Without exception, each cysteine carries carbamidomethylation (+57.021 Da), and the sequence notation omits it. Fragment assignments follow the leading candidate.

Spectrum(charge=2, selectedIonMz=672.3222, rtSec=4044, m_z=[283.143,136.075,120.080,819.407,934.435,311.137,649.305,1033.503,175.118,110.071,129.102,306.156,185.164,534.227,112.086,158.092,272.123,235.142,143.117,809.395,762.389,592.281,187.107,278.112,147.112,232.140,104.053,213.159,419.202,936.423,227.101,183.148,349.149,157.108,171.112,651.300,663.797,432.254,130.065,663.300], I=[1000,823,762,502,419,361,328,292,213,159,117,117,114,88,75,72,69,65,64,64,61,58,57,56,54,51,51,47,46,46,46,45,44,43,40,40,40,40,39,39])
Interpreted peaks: 112.086 imm R-NH3 | 120.080 imm F | 136.075 imm Y | 143.117 internal-GL-CO | 157.108 y1-H2O | 158.092 y1-NH3 | 171.112 internal-GL | 175.118 y1 | 232.140 y2 | 272.123 internal-VDG | 283.143 a2 | 311.137 b2 | 432.254 y4 | 592.281 y5 | 649.305 y6 | 762.389 y7 | 819.407 y8 | 934.435 y9 | 1033.503 y10
Peptide matches:
* FYVDGLGCSLGR (prob. 99%)
Mods: only the fixed ones; Molecular formula: C59H90N16O18S; Error: -3.1 ppm; Explained intensity: 79%; Bonds covered: 9 of 11; From protein: Putative Glyoxalase (NITMOv2_4632, A0A0K2GJ78); Observed mass: 1342.630 Da; Residues the ladder does not order: F1-Y2, S9-L10

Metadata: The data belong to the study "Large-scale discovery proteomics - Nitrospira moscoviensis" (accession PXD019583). Species: Nitrospira moscoviensis. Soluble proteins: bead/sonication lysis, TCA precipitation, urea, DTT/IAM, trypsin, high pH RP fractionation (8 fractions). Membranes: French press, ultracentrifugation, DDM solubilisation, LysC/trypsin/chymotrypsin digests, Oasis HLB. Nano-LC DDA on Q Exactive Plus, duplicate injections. Sample conditions: run type: fraction series; strain: M-1; genome: NZ_CP011801.1; material: cells; medium: NOB mineral salts medium with nitrite; setting: membrane bioreactor, steady state; extract: soluble protein fraction, high pH reversed-phase fractionated; fraction: high pH fraction 6. Protein cleavage by trypsin.